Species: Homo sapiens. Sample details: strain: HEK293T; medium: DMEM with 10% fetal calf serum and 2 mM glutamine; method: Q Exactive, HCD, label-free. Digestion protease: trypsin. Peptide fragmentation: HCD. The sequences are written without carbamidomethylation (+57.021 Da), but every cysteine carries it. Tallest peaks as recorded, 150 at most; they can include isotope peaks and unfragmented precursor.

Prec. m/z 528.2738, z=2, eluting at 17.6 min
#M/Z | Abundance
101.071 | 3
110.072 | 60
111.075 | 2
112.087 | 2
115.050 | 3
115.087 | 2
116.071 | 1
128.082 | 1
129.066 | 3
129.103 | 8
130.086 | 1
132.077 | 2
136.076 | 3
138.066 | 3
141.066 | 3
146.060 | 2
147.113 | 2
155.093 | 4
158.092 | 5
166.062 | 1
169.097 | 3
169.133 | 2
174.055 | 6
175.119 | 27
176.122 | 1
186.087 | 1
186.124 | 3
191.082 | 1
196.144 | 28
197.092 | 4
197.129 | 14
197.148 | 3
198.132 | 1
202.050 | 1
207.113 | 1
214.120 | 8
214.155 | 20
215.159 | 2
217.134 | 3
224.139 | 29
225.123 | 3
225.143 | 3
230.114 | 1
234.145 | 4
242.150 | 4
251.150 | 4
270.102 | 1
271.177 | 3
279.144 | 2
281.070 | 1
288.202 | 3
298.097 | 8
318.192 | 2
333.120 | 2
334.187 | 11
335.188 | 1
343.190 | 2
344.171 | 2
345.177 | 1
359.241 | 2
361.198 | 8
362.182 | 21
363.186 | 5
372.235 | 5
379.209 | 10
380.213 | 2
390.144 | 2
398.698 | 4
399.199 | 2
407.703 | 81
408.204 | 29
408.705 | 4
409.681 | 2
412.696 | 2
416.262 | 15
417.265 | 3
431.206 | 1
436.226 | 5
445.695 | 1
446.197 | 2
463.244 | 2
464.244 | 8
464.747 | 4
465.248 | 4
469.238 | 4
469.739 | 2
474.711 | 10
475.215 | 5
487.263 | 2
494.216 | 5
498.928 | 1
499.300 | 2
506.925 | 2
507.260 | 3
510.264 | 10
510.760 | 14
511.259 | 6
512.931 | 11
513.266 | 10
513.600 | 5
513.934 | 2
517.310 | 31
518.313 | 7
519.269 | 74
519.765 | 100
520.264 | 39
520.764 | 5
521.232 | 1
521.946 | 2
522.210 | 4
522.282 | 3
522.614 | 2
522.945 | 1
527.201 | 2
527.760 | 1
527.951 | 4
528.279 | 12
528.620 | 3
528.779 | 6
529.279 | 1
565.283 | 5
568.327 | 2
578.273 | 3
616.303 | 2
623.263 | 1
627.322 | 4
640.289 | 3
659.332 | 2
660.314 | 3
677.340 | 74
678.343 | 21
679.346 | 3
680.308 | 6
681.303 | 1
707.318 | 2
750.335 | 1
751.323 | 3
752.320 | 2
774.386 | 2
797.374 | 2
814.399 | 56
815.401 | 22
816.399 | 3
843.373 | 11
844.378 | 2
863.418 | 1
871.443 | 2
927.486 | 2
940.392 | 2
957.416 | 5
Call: QLHCTGALR
Match probability: 99%
Lower-ranked matches: none close
PTMs: only the fixed ones | Intensity explained: 71% | Residues the ladder does not order: none
Assignments:
101.071 → a1
110.072 → imm H
111.075 → imm H isotope
112.087 → imm R-17
129.066 → int(GA)
158.092 → y1-17
175.119 → y1
176.122 → y1 isotope
214.155 → a2
215.159 → a2 isotope
224.139 → b2-18
225.123 → b2-17
225.143 → b2-18 isotope
230.114 → int(TGA)
242.150 → b2
251.150 → int(LH)
270.102 → int(HC-28)
271.177 → y2-17
288.202 → y2
298.097 → int(HC)
359.241 → y3
361.198 → b3-18
362.182 → b3-17
363.186 → b3-17 isotope
379.209 → b3
380.213 → b3 isotope
390.144 → int(CTGA)
398.698 → y7-18(2+)
399.199 → y7-18(2+) isotope
407.703 → y7(2+)
408.204 → y7(2+) isotope
408.705 → y7(2+) 2nd isotope
416.262 → y4
417.265 → y4 isotope
464.244 → y8(2+)
464.747 → y8(2+) isotope
465.248 → y8(2+) 2nd isotope
499.300 → y5-18
517.310 → y5
518.313 → y5 isotope
519.269 → precursor-18(2+)
519.765 → precursor-17(2+)
520.264 → precursor-17(2+) isotope
520.764 → precursor-17(2+) 2nd isotope
521.232 → b4-18
522.210 → b4-17
623.263 → b5-17
640.289 → b5
659.332 → y6-18
660.314 → y6-17
677.340 → y6
678.343 → y6 isotope
679.346 → y6 2nd isotope
750.335 → b7-18
751.323 → b7-17
752.320 → b7-17 isotope
797.374 → y7-17
814.399 → y7
815.401 → y7 isotope
816.399 → y7 2nd isotope
863.418 → b8-18
927.486 → y8